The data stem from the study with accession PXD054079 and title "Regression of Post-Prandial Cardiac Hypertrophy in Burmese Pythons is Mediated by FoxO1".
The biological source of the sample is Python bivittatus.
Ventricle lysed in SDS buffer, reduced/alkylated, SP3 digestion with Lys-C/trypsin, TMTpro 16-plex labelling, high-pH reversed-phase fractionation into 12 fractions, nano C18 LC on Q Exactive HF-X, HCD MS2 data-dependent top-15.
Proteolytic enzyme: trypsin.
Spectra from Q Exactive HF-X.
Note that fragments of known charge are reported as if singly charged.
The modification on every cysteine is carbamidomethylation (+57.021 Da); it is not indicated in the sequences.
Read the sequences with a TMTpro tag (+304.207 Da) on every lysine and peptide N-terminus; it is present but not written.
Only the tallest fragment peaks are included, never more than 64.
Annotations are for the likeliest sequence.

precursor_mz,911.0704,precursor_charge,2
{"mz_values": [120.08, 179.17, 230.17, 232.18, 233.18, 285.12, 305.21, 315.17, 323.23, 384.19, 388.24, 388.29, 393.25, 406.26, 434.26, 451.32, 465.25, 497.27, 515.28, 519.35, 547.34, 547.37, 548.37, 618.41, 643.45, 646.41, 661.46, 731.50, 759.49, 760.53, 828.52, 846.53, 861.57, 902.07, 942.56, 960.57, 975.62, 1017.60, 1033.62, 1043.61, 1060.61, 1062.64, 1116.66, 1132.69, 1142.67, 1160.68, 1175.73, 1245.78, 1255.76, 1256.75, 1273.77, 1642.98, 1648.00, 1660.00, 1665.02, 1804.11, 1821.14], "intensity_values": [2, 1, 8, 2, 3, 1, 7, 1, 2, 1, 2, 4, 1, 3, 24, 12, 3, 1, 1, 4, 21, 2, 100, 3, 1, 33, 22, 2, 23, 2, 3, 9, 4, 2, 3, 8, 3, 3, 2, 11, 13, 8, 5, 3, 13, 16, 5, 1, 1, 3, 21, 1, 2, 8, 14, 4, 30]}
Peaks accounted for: 451.32 = y1 +K; 548.37 = y2 +P; 661.46 = y3 +L; 760.53 = y4 +V; 861.57 = y5 +T; 975.62 = y6 +N; 1062.64 = y7 +S; 1175.73 = y8 +L; 434.26 = b1 +E; 547.34 = b2 +I; 646.41 = b3 +V; 759.49 = b4 +L; 846.53 = b5 +S; 960.57 = b6 +N; 1160.68 = b8 +TV; 1273.77 = b9 +L; 643.45 = y3-18; 828.52 = b5-18; 942.56 = b6-18; 1043.61 = b7-18; 1142.67 = b8-18; 1255.76 = b9-18; 1256.75 = b9-17; 406.26 = a1; 519.35 = a2; 618.41 = a3; 731.50 = a4; 1132.69 = a8; 1245.78 = a9; 902.07 = precursor-18^2+; 1821.14 = precursor; 315.17 = LSN internal; 305.21 = whole tag
Top candidate: EIVLSNTVLPK
ID confidence: almost certain
Other candidates: none
Error: -0.3 ppm
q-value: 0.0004
Source protein: Dynein heavy chain, cytosolic (DYNC1H1, A0A9F3QUA9)
Protein positions: 3915-3925
Observed mass: 1820.126 Da